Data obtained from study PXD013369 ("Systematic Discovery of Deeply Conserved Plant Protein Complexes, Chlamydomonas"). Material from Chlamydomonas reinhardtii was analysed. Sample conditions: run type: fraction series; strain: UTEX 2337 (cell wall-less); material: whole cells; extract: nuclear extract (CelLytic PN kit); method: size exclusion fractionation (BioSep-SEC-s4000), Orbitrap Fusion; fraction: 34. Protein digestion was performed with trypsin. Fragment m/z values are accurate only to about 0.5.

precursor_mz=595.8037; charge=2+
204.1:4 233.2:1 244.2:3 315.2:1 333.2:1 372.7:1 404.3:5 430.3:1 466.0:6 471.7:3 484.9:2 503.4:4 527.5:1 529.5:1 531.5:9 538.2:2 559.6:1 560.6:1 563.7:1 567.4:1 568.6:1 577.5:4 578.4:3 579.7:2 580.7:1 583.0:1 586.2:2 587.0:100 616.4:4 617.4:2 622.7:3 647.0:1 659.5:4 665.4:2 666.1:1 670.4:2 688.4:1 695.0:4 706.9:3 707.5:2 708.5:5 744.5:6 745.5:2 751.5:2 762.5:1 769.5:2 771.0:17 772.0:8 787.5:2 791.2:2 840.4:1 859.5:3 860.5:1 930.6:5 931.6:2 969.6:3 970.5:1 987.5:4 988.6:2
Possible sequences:
#1 EMADKLVAEGK | 99%
Modified residues: none; Mass error: -7.1 ppm; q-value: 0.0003; Source protein: glutamate--tRNA ligase (CHLRE_07g313700v5, A0A2K3DII9); Residues: 148-158; Protein's organism: Chlamydomonas reinhardtii
Peak annotations: 204.1 y(2)+; 404.3 y(4)+; 466.0 y(9)++; 503.4 y(5)+; 531.5 y(10)++; 587.0 prec-H2O++; 616.4 y(6)+; 617.4 y(6)+ iso1; 744.5 y(7)+; 745.5 y(7)+ iso1; 859.5 y(8)+; 860.5 y(8)+ iso1; 930.6 y(9)+; 931.6 y(9)+ iso1; 969.6 b(9)-H2O+; 987.5 b(9)+; 988.6 b(9)+ iso1